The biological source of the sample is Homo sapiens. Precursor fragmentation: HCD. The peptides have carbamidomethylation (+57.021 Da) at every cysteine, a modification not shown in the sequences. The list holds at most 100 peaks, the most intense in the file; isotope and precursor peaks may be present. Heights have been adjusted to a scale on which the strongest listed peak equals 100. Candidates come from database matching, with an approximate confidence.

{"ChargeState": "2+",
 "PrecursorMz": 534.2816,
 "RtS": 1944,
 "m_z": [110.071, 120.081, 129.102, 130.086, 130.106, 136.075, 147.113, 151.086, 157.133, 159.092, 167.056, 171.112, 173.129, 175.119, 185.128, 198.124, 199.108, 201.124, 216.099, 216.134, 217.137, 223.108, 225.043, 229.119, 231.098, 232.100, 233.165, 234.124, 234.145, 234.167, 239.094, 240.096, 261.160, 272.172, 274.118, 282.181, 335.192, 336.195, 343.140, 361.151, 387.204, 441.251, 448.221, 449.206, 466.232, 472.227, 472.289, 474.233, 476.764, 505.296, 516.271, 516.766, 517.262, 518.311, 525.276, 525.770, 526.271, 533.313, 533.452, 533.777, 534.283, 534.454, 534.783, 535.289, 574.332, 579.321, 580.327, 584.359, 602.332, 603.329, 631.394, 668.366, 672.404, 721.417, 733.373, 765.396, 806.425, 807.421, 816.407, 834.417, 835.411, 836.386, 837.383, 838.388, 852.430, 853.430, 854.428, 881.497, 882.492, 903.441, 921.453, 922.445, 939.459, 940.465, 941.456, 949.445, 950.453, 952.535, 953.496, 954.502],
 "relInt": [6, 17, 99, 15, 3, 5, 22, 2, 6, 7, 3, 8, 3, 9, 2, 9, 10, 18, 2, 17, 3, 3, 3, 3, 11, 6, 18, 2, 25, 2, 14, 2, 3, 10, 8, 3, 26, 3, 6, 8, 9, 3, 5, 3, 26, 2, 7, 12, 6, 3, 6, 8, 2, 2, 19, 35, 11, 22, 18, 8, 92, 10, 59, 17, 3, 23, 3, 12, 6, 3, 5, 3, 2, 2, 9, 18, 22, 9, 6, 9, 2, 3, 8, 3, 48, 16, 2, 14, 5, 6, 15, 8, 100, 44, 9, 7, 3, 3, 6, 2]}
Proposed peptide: KSSWLMTSK
Assignment confidence: 99%
Molecular formula: C47H78N12O14S; Precursor mass error: +0.5 ppm; Explained intensity: 72%; From protein: DNA excision repair protein ERCC-6-like (ERCC6L, Q2NKX8); Taxon: Homo sapiens; Precursor neutral mass: 1066.549 Da; Order not fixed by the main ion series: none
Ions assigned: 939.459 = y8+; 129.102 = y1-H2O+; 534.283 = precursor++; 534.783 = precursor++ isotope; 852.430 = y7+; 940.465 = y8+ isotope; 525.770 = precursor-NH3++; 466.232 = y4+; 335.192 = y3+; 234.145 = y2+; 579.321 = y5+; 147.113 = y1+; 806.425 = a7+; 525.276 = precursor-H2O++; 765.396 = y6+; 216.134 = b2+; 535.289 = precursor++ 2nd isotope; 853.430 = y7+ isotope; 921.453 = b8+; 130.086 = y1-NH3+; 474.233 = int(SSWL); 526.271 = precursor-NH3++ isotope; 199.108 = b2-NH3+; 387.204 = int(SWL); 807.421 = a7+ isotope; 733.373 = b6+; 198.124 = b2-H2O+; 834.417 = b7+; 361.151 = int(SSW); 922.445 = y8-NH3+; 274.118 = int(SW); 159.092 = imm W; 903.441 = b8-H2O+; 343.140 = int(SSW-H2O); 602.332 = b5+; 816.407 = b7-H2O+; 448.221 = y4-H2O+; 574.332 = a5+; 603.329 = b5+ isotope; 130.106 = y1-H2O+ isotope; 217.137 = b2+ isotope; 336.195 = y3+ isotope; 580.327 = y5+ isotope; 449.206 = y4-NH3+; 854.428 = y7+ 2nd isotope